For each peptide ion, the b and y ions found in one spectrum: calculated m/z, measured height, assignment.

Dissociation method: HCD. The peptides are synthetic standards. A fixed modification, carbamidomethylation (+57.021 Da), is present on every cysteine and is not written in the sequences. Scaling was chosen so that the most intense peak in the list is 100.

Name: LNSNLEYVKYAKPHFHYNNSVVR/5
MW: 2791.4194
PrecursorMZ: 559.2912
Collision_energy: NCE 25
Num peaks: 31
175.119 11 y1
228.134 85 b2
274.187 19 y2
315.166 19 b3
373.256 26 y3
426.222 7 y7^2
457.230 15 y11^3
460.288 26 y4
475.258 7 b12^3
494.752 4 y8^2
499.928 4 y12^3
542.293 11 b5
568.286 7 y9^2
574.331 26 y5
577.962 19 y14^3
620.660 19 y15^3
636.815 11 y10^2
648.335 15 b11^2
653.683 11 y16^3
671.336 100 b6
685.342 37 y11^2
688.374 11 y6
702.358 15 b17^3
708.038 41 y17^3
749.389 7 y12^2
751.052 56 y18^3
784.908 7 y13^2
788.746 63 y19^3
826.761 41 y20^3
855.771 15 y21^3
866.439 11 y14^2

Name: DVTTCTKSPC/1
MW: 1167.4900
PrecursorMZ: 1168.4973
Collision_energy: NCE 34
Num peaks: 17
179.048 7 y1
215.103 22 b2
276.101 59 y2
316.150 25 b3
363.133 40 y3
417.198 21 b4
491.228 32 y4
577.229 12 b5
592.276 18 y5
678.276 13 b6
752.307 7 y6
806.371 8 b7
853.354 4 y7
893.403 100 b8
954.402 3 y8
990.456 2 b9
1053.470 1 y9

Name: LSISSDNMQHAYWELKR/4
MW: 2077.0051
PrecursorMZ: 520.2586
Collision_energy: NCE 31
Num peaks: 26
175.119 10 y1
201.123 44 b2
208.653 1 y3^2
303.214 2 y2
366.214 3 y5^2
416.298 8 y3
483.264 2 y7^2
492.579 3 y11^3
530.921 3 y12^3
545.341 7 y4
551.793 11 y8^2
559.932 8 y13^3
588.942 14 y14^3
615.823 5 y9^2
626.637 3 y15^3
681.343 10 y10^2
731.420 13 y5
738.364 18 y11^2
795.878 24 y12^2
839.394 40 y13^2
882.910 100 y14^2
888.406 1 b15^2
894.483 11 y6
965.520 10 y7
1102.579 8 y8
1230.638 3 y9